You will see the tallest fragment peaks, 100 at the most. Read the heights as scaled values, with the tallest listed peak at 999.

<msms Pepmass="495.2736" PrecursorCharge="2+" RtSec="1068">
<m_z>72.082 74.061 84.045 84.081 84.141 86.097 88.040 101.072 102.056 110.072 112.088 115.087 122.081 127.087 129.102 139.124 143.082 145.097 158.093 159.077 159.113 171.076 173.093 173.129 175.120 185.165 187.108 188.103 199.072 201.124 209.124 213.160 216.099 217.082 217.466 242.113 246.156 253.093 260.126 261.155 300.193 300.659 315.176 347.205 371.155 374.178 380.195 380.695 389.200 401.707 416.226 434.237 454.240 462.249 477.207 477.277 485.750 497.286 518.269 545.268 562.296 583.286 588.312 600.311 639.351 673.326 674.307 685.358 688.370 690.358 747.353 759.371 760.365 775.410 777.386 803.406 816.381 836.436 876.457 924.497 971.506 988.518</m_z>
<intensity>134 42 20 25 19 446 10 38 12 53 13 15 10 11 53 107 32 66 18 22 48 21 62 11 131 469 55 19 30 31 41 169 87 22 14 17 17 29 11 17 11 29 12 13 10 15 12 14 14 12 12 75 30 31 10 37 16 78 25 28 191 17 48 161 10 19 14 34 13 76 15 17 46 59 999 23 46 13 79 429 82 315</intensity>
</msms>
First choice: IVSQQSTAR
Chance of being right: 99%
Runners-up: none close
Modifications: none | Chemical formula: C40H72N14O15 | Precursor error: +2.5 ppm | Intensity explained: 61% | Precursor neutral mass: 988.533 Da | Stretches of unproven order: none
Annotated peaks: y1+ (175.120); y2+ (246.156); y3+ (347.205); y4+ (434.237); y5+ (562.296); y6+ (690.358); y7+ (777.386); y7++ (389.200); y8+ (876.457); b2+ (213.160); b3+ (300.193); y1-NH3+ (158.093); y4-H2O+ (416.226); y5-NH3+ (545.268); y6-NH3+ (673.326); y7-H2O+ (759.371); y7-NH3+ (760.365); y7-H2O++ (380.195); a2+ (185.165); int. TA-CO (145.097); int. VS-CO (159.113); int. TA (173.093); int. VS (187.108); int. SQ-CO (188.103); int. SQ (216.099); int. STA-H2O (242.113); int. STA (260.126); imm. V (72.082); imm. T (74.061); imm. Q-NH3 (84.045); imm. L/I (86.097); imm. Q (101.072); imm. R-NH3 (112.088)

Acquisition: Sample: Homo sapiens. Sample preparation did not include digestion with a protease. Instrument = orbitrap.